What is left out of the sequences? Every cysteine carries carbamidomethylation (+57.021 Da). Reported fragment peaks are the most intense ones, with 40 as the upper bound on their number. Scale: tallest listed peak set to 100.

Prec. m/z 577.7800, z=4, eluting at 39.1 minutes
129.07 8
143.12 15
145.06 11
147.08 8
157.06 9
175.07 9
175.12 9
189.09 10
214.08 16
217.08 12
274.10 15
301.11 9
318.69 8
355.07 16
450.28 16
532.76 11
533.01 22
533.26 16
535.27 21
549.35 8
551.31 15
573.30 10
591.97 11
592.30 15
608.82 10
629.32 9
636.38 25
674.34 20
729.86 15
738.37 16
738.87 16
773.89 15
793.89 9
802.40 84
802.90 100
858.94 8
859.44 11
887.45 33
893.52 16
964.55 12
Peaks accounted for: 175.12 -> y_1 +R | 450.28 -> y_3 +FK | 549.35 -> y_4 +V | 636.38 -> y_5 +S | 318.69 -> y_5^2 | 893.52 -> y_8 +GTV | 964.55 -> y_9 +A | 551.31 -> y_10^2 +H | 608.82 -> y_11^2 +D | 674.34 -> y_12^2 +M | 738.37 -> y_13^2 +Q | 773.89 -> y_14^2 +A | 802.40 -> y_15^2 +G | 535.27 -> y_15^3 | 858.94 -> y_16^2 +L | 887.45 -> y_17^2 +G | 591.97 -> y_17^3 | 145.06 -> b_2 +GS | 729.86 -> y_13-NH3^2 | 793.89 -> y_15-NH3^2 | 214.08 -> b_3-H2O | 301.11 -> b_4-H2O | 129.07 -> internal GA | 147.08 -> internal SS-CO | 157.06 -> internal SS-H2O | 175.07 -> internal SS | 189.09 -> internal SE-CO | 217.08 -> internal SE | 274.10 -> internal SEG | 592.30 -> y_17^3 M+1 | 738.87 -> y_13^2 M+1 | 802.90 -> y_15^2 M+1 | 859.44 -> y_16^2 M+1
First choice: GSSSSEGLGAQMDHAGTVSVFKR
Probability: 0.99
Elemental formula: C95H154N30O35S; Monoisotopic mass: 2307.0914 Da; Error: -0.2 ppm; From protein: Uncharacterized protein C19orf47 (C19orf47, Q8N9M1); Position in protein: 394-416; Taxon: Homo sapiens; Measured neutral mass: 2307.091 Da; Order taken from the database: G1-S2, S3-E6, G16-V18, F21-K22

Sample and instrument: The sample was sourced from Homo sapiens. Enzyme: trypsin. Fragmentation was done with HCD.